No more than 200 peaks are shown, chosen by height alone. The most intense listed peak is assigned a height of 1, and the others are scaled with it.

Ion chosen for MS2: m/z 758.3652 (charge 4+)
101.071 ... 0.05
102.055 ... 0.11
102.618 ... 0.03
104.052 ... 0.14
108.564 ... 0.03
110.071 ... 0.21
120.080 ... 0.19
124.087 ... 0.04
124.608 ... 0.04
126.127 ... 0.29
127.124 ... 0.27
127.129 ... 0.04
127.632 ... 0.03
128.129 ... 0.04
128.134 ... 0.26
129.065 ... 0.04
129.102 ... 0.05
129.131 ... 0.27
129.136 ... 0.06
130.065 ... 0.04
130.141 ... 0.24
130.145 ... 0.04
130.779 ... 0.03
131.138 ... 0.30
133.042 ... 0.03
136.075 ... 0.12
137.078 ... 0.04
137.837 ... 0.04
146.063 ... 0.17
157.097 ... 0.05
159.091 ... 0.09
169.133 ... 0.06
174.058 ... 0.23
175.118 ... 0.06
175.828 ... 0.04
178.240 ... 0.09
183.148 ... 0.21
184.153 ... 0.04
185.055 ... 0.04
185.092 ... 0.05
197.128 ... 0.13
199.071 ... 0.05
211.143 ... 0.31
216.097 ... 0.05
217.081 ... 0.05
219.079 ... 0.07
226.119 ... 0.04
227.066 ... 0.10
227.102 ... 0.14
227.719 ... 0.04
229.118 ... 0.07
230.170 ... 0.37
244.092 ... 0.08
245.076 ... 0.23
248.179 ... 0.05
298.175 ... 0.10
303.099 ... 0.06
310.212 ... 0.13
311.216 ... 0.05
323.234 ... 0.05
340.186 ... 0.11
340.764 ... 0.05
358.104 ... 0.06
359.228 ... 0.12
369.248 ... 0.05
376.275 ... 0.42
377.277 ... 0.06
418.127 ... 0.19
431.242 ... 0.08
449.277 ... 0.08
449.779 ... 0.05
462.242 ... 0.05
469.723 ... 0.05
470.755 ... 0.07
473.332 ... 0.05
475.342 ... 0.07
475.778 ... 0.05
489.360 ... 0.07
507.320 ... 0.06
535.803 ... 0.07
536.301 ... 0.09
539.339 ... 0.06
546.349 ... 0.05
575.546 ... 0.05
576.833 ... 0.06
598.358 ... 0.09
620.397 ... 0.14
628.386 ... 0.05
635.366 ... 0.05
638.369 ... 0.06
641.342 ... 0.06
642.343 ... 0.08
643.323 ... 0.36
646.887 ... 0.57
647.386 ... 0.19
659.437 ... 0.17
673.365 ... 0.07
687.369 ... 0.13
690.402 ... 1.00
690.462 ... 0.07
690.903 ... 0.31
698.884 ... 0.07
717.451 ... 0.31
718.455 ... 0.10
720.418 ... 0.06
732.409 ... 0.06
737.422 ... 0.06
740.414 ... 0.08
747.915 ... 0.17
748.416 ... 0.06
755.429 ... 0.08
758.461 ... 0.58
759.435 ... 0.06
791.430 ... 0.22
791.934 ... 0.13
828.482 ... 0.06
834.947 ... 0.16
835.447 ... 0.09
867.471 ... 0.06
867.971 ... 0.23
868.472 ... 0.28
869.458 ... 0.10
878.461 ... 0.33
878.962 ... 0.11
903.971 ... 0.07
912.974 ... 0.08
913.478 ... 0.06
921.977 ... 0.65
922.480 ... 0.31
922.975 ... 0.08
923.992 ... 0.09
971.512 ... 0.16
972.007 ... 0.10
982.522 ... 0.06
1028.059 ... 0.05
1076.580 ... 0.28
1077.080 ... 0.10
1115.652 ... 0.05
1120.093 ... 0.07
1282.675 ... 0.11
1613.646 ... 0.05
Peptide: [Acetyl]-MEDMDQSPLVSSSSDSPPRPQPPFK[TMT6plex]
Probability: 99%
PTMs: acetylation on the N-terminus and a TMT 6/10/11-plex tag on K25
Calculated monoisotopic mass: 3029.4313 Da
Intensity explained: 65%
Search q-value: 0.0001
From protein: Reticulon (RTN4, A0ABI7VS56)
Protein positions: 1-25
Species: Felis catus
Neutral mass: 3029.432 Da
Assignments:
101.071  immonium Q
102.055  immonium E
104.052  immonium M
120.080  immonium F
126.127  reporter ion
127.124  reporter ion
127.129  reporter ion
128.129  reporter ion
128.134  reporter ion
129.131  reporter ion
129.136  reporter ion
130.141  reporter ion
130.145  reporter ion
131.138  reporter ion
146.063  a1
157.097  int. SP-CO
174.058  b1
183.148  int. PL-CO
184.153  int. PL-CO iso1
185.092  int. SP
211.143  int. PL
216.097  int. QS
217.081  int. ED-CO
226.119  int. PQ
227.066  int. ED-H2O
230.170  whole tag
244.092  int. DQ
245.076  int. ED
298.175  int. SPL
303.099  b2
310.212  int. PLV
311.216  int. PLV iso1
359.228  y4++
376.275  y1
377.277  y1 iso1
418.127  b3
598.358  y8++
620.397  y3
638.369  y9-NH3++
646.887  y9++
647.386  y9++ iso1
690.402  y10++
690.903  y10++ iso1
717.451  y4
718.455  y4 iso1
747.915  y11++
748.416  y11++ iso1
791.430  y12++
791.934  y12++ iso1
828.482  y5-NH3
834.947  y13++
835.447  y13++ iso1
869.458  y14-H2O++
878.461  y14++
878.962  y14++ iso1
912.974  y15-H2O++
913.478  y15-H2O++ iso1
921.977  y15++
922.480  y15++ iso1
922.975  y15++ iso2
971.512  y16++
972.007  y16++ iso1
1028.059  y17++
1076.580  y18++
1077.080  y18++ iso1
1120.093  y19++

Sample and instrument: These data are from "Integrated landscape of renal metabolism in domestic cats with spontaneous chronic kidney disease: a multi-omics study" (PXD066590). The origin of the sample is Felis catus. The sample: material: kidney cortex. Proteolysis: trypsin. These spectra were measured on Orbitrap Fusion Lumos.